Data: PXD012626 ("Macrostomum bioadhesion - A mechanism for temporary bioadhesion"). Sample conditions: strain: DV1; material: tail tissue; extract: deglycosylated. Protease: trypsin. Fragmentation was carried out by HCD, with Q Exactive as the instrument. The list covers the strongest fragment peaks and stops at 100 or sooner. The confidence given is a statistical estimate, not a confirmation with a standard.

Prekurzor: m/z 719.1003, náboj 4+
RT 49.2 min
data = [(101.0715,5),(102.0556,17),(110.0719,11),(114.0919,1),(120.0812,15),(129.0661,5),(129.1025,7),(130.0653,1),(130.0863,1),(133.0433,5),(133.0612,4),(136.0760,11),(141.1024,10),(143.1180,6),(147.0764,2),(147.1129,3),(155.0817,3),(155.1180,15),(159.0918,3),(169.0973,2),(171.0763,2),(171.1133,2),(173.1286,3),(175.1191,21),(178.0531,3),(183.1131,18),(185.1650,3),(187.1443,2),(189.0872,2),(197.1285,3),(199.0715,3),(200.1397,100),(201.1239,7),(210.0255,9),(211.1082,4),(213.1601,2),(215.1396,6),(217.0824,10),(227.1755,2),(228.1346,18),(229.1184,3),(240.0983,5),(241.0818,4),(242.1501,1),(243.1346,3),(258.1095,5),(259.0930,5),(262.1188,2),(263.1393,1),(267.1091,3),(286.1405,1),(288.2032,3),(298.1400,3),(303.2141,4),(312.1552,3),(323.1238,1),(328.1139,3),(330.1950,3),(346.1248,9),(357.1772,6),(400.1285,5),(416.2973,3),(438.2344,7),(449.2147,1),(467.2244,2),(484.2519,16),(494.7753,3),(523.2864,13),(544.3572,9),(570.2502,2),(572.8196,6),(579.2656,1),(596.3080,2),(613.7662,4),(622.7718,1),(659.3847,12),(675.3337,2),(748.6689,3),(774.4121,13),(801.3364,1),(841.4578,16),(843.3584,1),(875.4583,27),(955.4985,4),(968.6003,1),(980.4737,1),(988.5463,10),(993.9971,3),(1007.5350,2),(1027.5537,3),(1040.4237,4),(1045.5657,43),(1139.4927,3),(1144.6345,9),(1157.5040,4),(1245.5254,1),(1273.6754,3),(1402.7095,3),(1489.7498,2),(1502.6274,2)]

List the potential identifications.
#1 NIEQC[Carbamidomethyl]LEHFNVSEEVGLTDDQIKR (confidence 0.99)

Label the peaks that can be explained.
Imm-Q = 101.07 | Imm-E = 102.06 | Imm-H = 110.07 | Imm-F = 120.08 | Imm-C(cam) = 133.04 | internal-GL-28 = 143.12 | internal-GL = 171.11 | y1 = 175.12 | internal-LT-28 = 187.14 | internal-SE-28 = 189.09 | internal-LT-18 = 197.13 | internal-SE-18 = 199.07 | a2 = 200.14 | internal-EV-28 = 201.12 | b2-17 = 211.11 | internal-LT = 215.14 | internal-SE = 217.08 | b2 = 228.13 | internal-EV = 229.12 | internal-EQ-18 = 240.10 | internal-EE-18 = 241.08 | internal-QI = 242.15 | internal-IE = 243.13 | internal-EQ = 258.11 | internal-EE = 259.09 | internal-FN = 262.12 | internal-EH = 267.11 | internal-EVG = 286.14 | y2 = 303.21 | internal-SEE-18 = 328.11 | y5^2 = 330.20 | internal-SEE = 346.12 | b3 = 357.18 | y3 = 416.30 | y7^2 = 438.23 | b4-18 = 467.22 | y8^2 = 494.78 | y9^2 = 523.29 | y4 = 544.36 | y10^2 = 572.82 | y5 = 659.38 | y6 = 774.41 | y7 = 875.46 | y8 = 988.55 | y17^2 = 994.00 | y9-18 = 1027.55 | y9 = 1045.57 | y10 = 1144.63 | y11 = 1273.68 | y12 = 1402.71 | y13 = 1489.75

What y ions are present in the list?
y1, y2, y3, y4, y5, y6, y7, y8, y9, y10, y11, y12, y13 and y17.

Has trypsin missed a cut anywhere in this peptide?
The count is 1, after K23.